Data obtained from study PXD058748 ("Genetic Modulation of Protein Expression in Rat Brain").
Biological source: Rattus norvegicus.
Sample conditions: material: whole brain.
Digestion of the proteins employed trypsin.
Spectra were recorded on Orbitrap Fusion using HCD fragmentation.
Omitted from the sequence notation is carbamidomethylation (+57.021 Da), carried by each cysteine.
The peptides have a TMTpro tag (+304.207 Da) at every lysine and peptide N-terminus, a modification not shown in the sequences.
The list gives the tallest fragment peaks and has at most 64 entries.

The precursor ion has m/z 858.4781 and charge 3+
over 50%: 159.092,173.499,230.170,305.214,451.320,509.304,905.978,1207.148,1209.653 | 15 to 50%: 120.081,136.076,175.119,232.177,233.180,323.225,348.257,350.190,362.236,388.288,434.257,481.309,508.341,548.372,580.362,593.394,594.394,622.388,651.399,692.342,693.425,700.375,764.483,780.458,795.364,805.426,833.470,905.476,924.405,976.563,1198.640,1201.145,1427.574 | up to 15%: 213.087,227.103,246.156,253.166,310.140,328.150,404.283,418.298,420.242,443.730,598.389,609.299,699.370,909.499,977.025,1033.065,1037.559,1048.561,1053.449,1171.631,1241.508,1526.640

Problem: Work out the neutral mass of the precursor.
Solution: A neutral mass of 2572.412 Da follows from (m/z − 1.00728) × 3.

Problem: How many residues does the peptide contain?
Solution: Peptide length = 18 residues.

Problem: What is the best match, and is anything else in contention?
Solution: GFLASEQYGALRPDLAEK
Probability: 99%

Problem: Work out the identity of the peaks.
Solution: 120.081 immonium F, 136.076 immonium Y, 305.214 whole tag, 362.236 b1, 451.320 y1, 481.309 a2, 509.304 b2, 580.362 y2, 594.394 a3, 622.388 b3, 651.399 y3, 693.425 b4, 764.483 y4, 780.458 b5, 905.476 b14++, 909.499 b6, 976.563 y6, 1033.065 y16++, 1037.559 b7

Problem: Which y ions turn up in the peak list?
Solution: y1, y2, y3, y4, y6 and y16.